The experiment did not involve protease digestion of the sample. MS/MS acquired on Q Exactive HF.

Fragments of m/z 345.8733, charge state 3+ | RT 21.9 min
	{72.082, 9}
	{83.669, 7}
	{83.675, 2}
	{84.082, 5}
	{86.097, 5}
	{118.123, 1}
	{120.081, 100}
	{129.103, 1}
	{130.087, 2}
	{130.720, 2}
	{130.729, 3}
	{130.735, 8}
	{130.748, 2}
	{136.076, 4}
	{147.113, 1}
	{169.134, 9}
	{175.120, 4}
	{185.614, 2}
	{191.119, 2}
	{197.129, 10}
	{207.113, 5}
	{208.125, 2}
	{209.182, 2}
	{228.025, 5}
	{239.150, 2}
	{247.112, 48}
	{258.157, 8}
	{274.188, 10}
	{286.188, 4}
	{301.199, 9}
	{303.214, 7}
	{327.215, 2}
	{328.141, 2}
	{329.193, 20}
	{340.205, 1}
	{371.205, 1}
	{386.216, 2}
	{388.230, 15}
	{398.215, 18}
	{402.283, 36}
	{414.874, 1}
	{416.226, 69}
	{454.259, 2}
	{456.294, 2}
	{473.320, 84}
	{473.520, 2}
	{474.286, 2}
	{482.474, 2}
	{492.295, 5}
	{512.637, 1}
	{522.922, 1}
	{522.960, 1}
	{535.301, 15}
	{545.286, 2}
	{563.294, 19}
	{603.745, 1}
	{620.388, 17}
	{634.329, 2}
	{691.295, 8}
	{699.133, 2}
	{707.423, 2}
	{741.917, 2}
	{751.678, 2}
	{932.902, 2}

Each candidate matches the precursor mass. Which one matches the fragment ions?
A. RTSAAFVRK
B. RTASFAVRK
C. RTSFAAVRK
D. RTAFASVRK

It is B, RTASFAVRK. Matching the b and y ions to the spectrum gives 7 for A, 11 for B, 7 for C and 7 for D.

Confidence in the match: 99%
Peak assignments: 72.082 = imm. V, 84.082 = imm. K-NH3, 120.081 = imm. F, 129.103 = y1-H2O+, 130.087 = y1-NH3+, 147.113 = y1+, 258.157 = b2+, 286.188 = y2-NH3+, 301.199 = a3+, 303.214 = y2+, 327.215 = internal-AVR, 329.193 = b3+, 388.230 = a4+, 398.215 = b4-H2O+, 402.283 = y3+, 416.226 = b4+, 456.294 = y4-NH3+, 473.320 = y4+, 474.286 = internal-FAVR, 535.301 = a5+, 545.286 = b5-H2O+, 563.294 = b5+, 620.388 = y5+, 634.329 = b6+, 707.423 = y6+